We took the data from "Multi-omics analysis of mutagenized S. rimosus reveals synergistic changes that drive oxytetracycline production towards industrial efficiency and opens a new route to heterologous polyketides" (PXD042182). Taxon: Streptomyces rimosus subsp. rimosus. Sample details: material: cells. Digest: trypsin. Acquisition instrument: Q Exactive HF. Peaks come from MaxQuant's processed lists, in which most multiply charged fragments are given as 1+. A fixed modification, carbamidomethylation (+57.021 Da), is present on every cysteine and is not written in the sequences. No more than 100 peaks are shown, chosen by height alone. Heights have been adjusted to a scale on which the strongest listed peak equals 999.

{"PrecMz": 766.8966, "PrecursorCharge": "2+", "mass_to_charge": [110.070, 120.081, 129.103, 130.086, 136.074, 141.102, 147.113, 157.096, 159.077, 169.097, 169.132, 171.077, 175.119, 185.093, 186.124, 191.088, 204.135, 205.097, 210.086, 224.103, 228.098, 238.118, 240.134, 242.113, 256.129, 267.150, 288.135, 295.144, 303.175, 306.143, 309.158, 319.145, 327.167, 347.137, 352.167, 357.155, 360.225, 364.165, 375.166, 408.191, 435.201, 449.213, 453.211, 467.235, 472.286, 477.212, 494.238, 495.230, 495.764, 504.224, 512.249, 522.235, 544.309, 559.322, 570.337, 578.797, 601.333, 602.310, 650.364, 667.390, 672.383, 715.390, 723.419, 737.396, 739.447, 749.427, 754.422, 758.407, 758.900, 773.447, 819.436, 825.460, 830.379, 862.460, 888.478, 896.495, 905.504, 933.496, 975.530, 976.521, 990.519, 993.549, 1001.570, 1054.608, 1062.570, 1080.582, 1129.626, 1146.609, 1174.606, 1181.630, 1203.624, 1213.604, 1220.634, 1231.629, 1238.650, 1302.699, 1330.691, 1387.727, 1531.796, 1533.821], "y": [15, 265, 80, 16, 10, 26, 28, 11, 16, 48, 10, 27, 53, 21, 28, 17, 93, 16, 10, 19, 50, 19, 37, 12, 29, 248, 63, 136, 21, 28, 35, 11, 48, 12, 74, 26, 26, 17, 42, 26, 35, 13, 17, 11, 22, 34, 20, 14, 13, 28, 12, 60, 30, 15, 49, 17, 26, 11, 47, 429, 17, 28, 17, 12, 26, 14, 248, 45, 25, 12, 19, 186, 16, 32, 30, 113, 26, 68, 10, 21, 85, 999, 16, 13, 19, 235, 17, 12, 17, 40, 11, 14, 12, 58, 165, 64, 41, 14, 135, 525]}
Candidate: FFGTSPAASPPAVQR
Posterior probability: 99%
Lower-ranked matches: none
Modifications: none; Chemical formula: C70H105N19O20; Theoretical neutral mass: 1531.7783 Da; Precursor mass error: +0.2 ppm
Fragment ions: y1 175.12, y2 303.18, y5 570.34, y6 667.39, y7 754.42, y8 825.46, y9 896.50, y10 993.55, y11 1080.58, y12 1181.63, y13 1238.65, b2 295.14, b3 352.17, b4 453.21, y6-NH3 650.36, y7-NH3 737.40, y10-H2O 975.53, y10-NH3 976.52, y11-H2O 1062.57, y13-H2O 1220.63, b4-H2O 435.20, b5-H2O 522.24, a2 267.15, internal-PA-CO 141.10, internal-SP-CO 157.10, internal-GT 159.08, internal-PA 169.10, internal-SP 185.09, internal-FG 205.10, internal-SPA-H2O 238.12, internal-PAA 240.13, internal-SPA 256.13, internal-FGT-H2O 288.14, internal-FGT 306.14, internal-SPAA 327.17, Imm-F 120.08